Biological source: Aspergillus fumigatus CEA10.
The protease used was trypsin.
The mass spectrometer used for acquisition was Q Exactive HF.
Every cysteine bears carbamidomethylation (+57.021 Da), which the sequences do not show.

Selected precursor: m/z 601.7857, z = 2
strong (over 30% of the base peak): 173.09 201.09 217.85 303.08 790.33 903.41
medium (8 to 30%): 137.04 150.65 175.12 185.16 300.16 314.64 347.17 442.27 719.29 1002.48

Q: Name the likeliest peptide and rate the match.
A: AEVIANEEGDR, high, 99%

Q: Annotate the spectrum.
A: 201.09 b2, 790.33 y7, 173.09 a2, 903.41 y8, 175.12 y1, 1002.48 y9, 719.29 y6, 347.17 y3, 300.16 b3

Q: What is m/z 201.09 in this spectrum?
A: m/z 201.09 is assigned as b2, that is, the first 2 residues (AE), charge 1+.